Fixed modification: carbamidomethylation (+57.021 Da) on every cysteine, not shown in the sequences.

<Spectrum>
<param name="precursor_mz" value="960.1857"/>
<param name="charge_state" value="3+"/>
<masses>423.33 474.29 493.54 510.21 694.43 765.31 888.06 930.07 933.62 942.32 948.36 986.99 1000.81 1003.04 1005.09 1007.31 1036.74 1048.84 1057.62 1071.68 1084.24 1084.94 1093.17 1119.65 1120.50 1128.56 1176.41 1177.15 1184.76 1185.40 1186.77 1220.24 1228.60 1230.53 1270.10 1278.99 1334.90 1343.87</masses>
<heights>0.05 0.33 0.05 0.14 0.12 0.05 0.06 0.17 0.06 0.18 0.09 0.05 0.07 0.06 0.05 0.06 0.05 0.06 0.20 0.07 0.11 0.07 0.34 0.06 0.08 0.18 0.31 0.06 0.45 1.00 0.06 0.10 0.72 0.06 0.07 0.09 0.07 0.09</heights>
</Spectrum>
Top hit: VDLHILDNGGNLIDAANIAALAALSTFR (prob. 90%)
Modified residues: none; Molecular formula: C127H208N36O40; Precursor error: +0.1 ppm; Share of listed intensity explained: 64%; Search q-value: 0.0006; Protein: Protein ECERIFERUM 7 (Os02g0550700, Q0E0H8); Protein positions: 137-164; Protein's organism: Oryza sativa
Interpreted peaks:
423.33 → y3+
510.21 → y4+
694.43 → y6+
765.31 → y7+
930.07 → b18++
1057.62 → b21++
1093.17 → b22++
1128.56 → b23++
1185.40 → b24++
1228.60 → b25++
1278.99 → b26++
1084.24 → b22-H2O++
1119.65 → b23-H2O++
1176.41 → b24-H2O++
1270.10 → b26-H2O++
1343.87 → b27-H2O++
1120.50 → a11+ or b23-NH3++

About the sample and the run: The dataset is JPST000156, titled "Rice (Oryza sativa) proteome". The sample analysed here came from Oryza sativa. The sample: material: undifferentiated cultured cells; extract: tryptic digest. The digesting enzyme was trypsin. What were the spectra measured on? LTQ Orbitrap. Low-resolution MS/MS; allow 0.5 m/z on fragment masses.